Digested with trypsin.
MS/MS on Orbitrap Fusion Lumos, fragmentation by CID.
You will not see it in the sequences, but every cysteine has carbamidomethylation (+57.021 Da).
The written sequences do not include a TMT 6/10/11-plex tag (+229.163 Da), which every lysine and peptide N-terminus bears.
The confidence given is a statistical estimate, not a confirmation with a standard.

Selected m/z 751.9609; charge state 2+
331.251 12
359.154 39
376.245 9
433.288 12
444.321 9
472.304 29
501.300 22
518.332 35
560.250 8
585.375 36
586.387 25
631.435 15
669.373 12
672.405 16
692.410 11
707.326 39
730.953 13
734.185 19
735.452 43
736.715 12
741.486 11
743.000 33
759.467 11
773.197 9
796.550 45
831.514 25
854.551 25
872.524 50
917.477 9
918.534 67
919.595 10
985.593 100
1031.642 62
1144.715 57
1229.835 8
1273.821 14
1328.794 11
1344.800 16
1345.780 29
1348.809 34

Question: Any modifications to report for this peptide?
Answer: No, none.

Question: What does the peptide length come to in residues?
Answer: 11 residues in total.

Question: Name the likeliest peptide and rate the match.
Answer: EILSSLLPFVR - confident, 99%

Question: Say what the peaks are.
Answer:
* 472.304 = b2
* 501.300 = y4-17
* 585.375 = b3
* 586.387 = b3 M+1
* 672.405 = b4
* 759.467 = b5
* 831.514 = y7
* 854.551 = b6-18
* 872.524 = b6
* 918.534 = y8
* 985.593 = b7
* 1031.642 = y9
* 1144.715 = y10
* 1328.794 = b10

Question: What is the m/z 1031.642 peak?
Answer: The ion y9 accounts for m/z 1031.642: the last 9 residues (LSSLLPFVR), charge 1+.